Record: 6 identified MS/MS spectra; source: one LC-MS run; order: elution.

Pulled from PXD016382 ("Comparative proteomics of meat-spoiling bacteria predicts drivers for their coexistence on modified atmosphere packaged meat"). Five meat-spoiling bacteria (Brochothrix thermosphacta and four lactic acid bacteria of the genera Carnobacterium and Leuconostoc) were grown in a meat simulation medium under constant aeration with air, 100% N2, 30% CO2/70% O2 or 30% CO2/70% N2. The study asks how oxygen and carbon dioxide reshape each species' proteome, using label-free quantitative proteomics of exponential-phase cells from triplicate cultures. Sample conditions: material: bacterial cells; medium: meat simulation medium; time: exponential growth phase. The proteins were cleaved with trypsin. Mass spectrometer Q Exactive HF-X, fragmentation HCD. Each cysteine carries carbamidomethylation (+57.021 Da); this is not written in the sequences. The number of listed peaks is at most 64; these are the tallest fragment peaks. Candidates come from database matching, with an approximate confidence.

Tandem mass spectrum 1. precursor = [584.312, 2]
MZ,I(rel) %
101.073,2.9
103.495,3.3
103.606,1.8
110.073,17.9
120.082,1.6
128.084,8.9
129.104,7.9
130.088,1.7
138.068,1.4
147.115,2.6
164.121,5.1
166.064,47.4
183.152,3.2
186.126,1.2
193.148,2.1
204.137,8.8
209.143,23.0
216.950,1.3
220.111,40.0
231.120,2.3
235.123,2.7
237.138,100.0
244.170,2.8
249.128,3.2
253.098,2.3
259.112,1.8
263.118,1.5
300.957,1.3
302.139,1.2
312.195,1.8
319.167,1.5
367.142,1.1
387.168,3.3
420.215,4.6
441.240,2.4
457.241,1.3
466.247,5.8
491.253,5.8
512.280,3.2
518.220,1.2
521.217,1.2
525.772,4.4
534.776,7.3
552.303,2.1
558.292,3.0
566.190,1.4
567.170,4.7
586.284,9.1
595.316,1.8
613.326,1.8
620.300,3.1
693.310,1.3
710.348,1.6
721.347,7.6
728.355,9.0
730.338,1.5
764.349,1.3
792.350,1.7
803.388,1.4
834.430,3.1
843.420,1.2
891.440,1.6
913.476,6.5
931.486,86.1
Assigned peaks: 110.07 (imm(H)) | 129.10 (y_1-H2O) | 130.09 (y_1-NH3) | 147.12 (y_1) | 186.13 (y_2-H2O) | 204.14 (y_2) | 209.14 (a_2) | 235.12 (HP internal) | 237.14 (b_2) | 302.14 (y_3-NH3) | 312.20 (PLT internal) | 319.17 (y_3) | 420.22 (y_4) | 441.24 (PLTE internal) | 457.24 (y_9-H2O^2+) | 466.25 (y_9^2+) | 491.25 (y_5) | 512.28 (PLTEA internal) | 525.77 (y_10-H2O^2+) | 534.78 (y_10^2+) | 613.33 (PLTEAT internal) | 620.30 (y_6) | 721.35 (y_7) | 834.43 (y_8) | 913.48 (y_9-H2O) | 931.49 (y_9)
Top hit: VHPLTEATDGK (0.99)

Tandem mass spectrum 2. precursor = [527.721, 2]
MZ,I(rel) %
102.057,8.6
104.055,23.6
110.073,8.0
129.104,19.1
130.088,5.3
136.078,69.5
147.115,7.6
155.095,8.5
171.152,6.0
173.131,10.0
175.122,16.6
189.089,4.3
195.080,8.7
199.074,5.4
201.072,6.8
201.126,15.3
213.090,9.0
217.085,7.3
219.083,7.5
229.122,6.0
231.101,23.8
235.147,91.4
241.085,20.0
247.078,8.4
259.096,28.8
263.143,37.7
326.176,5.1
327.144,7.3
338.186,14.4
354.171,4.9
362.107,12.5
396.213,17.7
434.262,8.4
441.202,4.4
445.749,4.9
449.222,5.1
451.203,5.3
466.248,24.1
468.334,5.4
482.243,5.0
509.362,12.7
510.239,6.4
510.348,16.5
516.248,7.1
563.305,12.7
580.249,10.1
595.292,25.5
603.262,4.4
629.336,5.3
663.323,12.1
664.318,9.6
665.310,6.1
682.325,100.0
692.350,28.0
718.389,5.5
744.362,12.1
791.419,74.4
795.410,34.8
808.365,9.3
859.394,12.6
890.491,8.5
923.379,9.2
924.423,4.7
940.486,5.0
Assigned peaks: 102.06 (imm(E)) | 104.06 (imm(M)) | 175.12 (y_1) | 219.08 (a_2) | 247.08 (b_2) | 362.11 (b_3) | 451.20 (y_3) | 516.25 (y_4-CH4SO) | 580.25 (y_4) | 629.34 (y_5-CH4SO) | 744.36 (y_6-CH4SO) | 808.37 (y_6) | 859.39 (y_7-CH4SO)
Top hit: MDDLEEM[+15.9949]R (0.90)
Looks chimeric with: EEISEQYR (2+), giving 259.10 (b_2) | 338.19 (y_2) | 466.25 (y_3) | 595.29 (y_4) | 682.33 (y_5) | 795.41 (y_6)

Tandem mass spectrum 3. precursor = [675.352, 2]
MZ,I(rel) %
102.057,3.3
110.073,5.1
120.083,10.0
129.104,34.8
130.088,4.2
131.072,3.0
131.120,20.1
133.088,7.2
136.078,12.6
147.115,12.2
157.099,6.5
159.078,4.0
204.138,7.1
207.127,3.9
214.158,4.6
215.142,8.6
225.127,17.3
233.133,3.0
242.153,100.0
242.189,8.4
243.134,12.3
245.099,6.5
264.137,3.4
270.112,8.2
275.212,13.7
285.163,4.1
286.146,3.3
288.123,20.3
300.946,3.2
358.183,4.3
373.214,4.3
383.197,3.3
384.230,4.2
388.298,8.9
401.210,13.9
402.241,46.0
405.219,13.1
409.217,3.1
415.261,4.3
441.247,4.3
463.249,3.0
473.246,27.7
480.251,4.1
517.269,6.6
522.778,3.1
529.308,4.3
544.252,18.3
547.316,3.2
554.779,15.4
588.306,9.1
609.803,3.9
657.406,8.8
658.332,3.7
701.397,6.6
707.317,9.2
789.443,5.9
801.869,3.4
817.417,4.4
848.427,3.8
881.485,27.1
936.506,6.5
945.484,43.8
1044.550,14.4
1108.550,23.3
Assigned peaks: 129.10 (y_1-H2O) | 130.09 (y_1-NH3) | 136.08 (imm(Y)) | 147.12 (y_1) | 159.08 (TG internal) | 204.14 (y_2) | 214.16 (a_2) | 225.13 (b_2-NH3) | 242.15 (b_2) | 245.10 (PM[+15.9949] internal) | 286.15 (y_6-NH3^2+) | 358.18 (PM[+15.9949]I internal) | 384.23 (y_4-H2O) | 402.24 (y_4) | 405.22 (b_3) | 441.25 (y_9-CH4SO^2+) | 473.25 (y_9^2+) | 517.27 (y_5) | 522.78 (y_10-CH4SO^2+) | 544.25 (PM[+15.9949]IAD internal) | 554.78 (y_10^2+) | 588.31 (y_6) | 609.80 (y_11-H2O^2+) | 701.40 (y_7) | 848.43 (y_8) | 881.49 (y_9-CH4SO) | 945.48 (y_9) | 1044.55 (y_10-CH4SO) | 1108.55 (y_10)
Top hit: IQYPM[+15.9949]IADPTGK (0.99)

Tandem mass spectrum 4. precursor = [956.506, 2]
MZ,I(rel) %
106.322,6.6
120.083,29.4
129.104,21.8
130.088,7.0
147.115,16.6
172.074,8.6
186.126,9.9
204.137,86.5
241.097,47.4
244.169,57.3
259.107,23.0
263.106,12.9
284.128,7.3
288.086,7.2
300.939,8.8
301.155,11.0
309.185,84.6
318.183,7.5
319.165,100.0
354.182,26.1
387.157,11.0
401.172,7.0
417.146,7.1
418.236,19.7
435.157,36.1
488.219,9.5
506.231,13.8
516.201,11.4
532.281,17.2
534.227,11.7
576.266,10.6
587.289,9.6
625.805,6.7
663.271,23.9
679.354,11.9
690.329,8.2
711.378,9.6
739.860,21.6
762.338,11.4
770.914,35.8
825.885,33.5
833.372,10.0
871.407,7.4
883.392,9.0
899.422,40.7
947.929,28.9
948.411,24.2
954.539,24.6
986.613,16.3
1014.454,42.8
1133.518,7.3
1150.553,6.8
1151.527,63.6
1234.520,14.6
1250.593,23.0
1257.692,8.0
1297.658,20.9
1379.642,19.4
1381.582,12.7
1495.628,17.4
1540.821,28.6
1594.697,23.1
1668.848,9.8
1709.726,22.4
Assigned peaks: 120.08 (imm(F)) | 129.10 (y_1-H2O) | 130.09 (y_1-NH3) | 147.12 (y_1) | 172.07 (b_2) | 241.10 (b_3-H2O) | 244.17 (y_2) | 259.11 (b_3) | 284.13 (PAD internal) | 354.18 (b_4-H2O) | 488.22 (PADGF internal) | 587.29 (PADGFV internal) | 770.91 (y_15^2+) | 954.54 (y_9) | 1257.69 (y_12) | 1540.82 (y_15) | 1668.85 (b_17)
Top hit: NGSIPADGFVPEGLAKDPK (0.90)

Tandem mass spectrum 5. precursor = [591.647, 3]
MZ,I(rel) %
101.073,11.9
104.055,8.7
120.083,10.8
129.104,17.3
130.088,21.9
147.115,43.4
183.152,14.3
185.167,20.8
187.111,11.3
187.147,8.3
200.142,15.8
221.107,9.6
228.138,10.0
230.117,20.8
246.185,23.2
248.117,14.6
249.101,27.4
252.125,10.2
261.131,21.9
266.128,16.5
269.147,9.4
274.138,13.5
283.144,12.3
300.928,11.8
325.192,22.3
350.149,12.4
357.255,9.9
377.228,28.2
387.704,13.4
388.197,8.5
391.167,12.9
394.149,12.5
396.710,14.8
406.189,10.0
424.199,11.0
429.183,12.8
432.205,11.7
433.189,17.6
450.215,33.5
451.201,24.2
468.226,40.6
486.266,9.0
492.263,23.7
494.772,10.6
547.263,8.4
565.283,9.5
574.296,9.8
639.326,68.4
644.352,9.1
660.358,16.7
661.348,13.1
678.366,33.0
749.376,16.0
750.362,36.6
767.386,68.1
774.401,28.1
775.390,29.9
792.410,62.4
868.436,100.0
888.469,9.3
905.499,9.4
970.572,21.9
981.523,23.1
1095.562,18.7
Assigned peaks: 101.07 (a_1) | 104.06 (imm(M)) | 120.08 (imm(F)) | 129.10 (y_1-H2O) | 130.09 (y_1-NH3) | 147.12 (y_1) | 200.14 (LN-CO internal) | 228.14 (LN internal) | 230.12 (TQ internal) | 246.19 (y_2) | 248.12 (b_2-H2O) | 249.10 (b_2-NH3) | 266.13 (b_2) | 274.14 (b_5-H2O^2+) | 283.14 (b_5^2+) | 325.19 (PLN internal) | 350.15 (b_3-NH3) | 377.23 (y_3) | 387.70 (b_7-H2O^2+) | 388.20 (b_7-NH3^2+) | 391.17 (QFD internal) | 394.15 (FDM internal) | 396.71 (b_7^2+) | 450.22 (b_4-H2O) | 451.20 (b_4-NH3) | 468.23 (b_4) | 494.77 (b_9-H2O^2+) | 565.28 (b_5) | 639.33 (y_5) | 644.35 (y_11-H2O^2+) | 660.36 (b_6-H2O) | 678.37 (b_6) | 749.38 (y_6-H2O) | 750.36 (y_6-NH3) | 767.39 (y_6) | 774.40 (b_7-H2O) | 775.39 (b_7-NH3) | 792.41 (b_7) | 868.44 (y_7) | 888.47 (b_8-NH3) | 905.50 (b_8) | 981.52 (y_8) | 1095.56 (y_9)
Top hit: QHTTPLNLTQFDMVK (0.99)

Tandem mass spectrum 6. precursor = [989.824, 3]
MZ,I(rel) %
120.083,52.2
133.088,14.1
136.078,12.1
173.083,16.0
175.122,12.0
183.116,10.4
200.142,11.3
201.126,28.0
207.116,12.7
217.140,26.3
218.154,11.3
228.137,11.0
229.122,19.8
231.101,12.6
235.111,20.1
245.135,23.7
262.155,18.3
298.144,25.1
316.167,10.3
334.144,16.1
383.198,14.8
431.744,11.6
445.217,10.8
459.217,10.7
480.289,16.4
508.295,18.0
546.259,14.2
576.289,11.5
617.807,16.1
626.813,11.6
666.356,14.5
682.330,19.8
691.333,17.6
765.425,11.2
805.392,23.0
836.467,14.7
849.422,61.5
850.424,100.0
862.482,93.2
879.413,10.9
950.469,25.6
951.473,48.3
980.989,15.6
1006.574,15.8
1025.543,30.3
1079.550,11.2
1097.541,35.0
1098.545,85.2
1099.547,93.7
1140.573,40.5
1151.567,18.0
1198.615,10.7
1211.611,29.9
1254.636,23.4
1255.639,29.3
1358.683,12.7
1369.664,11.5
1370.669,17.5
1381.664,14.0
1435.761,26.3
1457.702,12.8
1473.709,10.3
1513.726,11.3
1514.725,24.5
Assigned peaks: 120.08 (imm(F)) | 136.08 (imm(Y)) | 200.14 (y_2-H2O) | 201.13 (y_2-NH3) | 217.14 (a_2) | 218.15 (y_2) | 229.12 (LD internal) | 231.10 (ET internal) | 245.14 (b_2) | 334.14 (DFA internal) | 383.20 (PVAD internal) | 431.74 (y_8^2+) | 459.22 (TELD internal) | 480.29 (y_4) | 576.29 (b_10^2+) | 617.81 (b_11-H2O^2+) | 626.81 (b_11^2+) | 666.36 (y_6) | 682.33 (b_12-H2O^2+) | 691.33 (b_12^2+) | 765.43 (y_7) | 805.39 (b_14^2+) | 849.42 (y_15-H2O^2+) | 862.48 (y_8) | 1025.54 (y_9) | 1140.57 (y_10) | 1151.57 (b_10) | 1211.61 (y_11) | 1358.68 (y_12) | 1381.66 (b_12) | 1473.71 (y_13)
Top hit: MLAQAIHQEETELDFADYPVADYVAK (0.99)